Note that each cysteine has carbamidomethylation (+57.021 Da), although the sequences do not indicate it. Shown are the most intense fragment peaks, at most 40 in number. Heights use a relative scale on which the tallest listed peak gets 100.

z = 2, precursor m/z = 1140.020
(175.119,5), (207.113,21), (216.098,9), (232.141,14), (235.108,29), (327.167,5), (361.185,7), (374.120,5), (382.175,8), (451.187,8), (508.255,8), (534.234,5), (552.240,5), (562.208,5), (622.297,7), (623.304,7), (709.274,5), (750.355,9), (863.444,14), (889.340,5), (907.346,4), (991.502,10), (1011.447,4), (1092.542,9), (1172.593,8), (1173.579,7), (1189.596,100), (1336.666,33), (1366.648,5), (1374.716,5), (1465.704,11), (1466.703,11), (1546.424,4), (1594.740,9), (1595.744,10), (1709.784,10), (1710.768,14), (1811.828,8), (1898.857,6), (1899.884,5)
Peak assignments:
175.119,y1 +R
232.141,y2 +G
361.185,y3 +E
508.255,y4 +F
622.297,y5 +N
750.355,y6 +Q
863.444,y7 +L
991.502,y8 +Q
1092.542,y9 +T
1189.596,y10 +P
1336.666,y11 +F
1465.704,y12 +E
1594.740,y13 +E
1709.784,y14 +D
235.108,b2 +SF
382.175,b3 +F
552.240,b5-H2O
207.113,a2
327.167,int PTQ
374.120,int DEE
1466.703,y12 iso1
1595.744,y13 iso1
Assignment: SFFSTDEEFPTQLQNFEGR, confident
Modified residues: none; Molecular formula: C102H143N25O35; Explained intensity: 75%; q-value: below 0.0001; Precursor neutral mass: 2278.025 Da

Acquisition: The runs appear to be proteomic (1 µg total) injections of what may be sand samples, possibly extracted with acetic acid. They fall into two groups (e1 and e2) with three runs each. The digest was prepared with trypsin. Fragmentation was carried out by HCD.